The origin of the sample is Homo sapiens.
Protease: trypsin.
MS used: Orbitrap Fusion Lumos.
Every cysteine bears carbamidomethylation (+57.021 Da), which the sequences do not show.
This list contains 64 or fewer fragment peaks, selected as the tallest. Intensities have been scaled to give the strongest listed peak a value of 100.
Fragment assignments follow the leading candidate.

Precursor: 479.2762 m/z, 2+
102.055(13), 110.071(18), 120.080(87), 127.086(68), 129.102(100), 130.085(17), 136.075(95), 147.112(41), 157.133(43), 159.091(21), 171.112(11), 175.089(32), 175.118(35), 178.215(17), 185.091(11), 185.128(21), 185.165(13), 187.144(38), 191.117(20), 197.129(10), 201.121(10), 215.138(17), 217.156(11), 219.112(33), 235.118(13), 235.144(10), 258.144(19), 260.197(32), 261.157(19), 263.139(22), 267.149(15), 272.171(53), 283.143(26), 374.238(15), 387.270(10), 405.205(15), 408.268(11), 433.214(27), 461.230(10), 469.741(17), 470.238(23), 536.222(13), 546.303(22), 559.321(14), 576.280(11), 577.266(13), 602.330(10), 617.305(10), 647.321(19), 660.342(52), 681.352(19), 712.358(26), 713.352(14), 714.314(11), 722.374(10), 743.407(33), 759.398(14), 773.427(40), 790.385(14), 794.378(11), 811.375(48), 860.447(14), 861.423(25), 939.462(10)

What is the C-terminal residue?
Arginine, R.

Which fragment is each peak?
175.118 (y1 +R), 433.214 (y4 +SNG), 546.303 (y5 +L), 660.342 (y6 +N), 773.427 (y7 +L), 185.128 (b2 +AL), 157.133 (a2)

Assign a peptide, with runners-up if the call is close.
#1 ALLNLSNGR | secure, 99%

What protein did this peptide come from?
Transient receptor potential cation channel subfamily V member 4 (TRPV4, Q9HBA0), residues 198 to 206.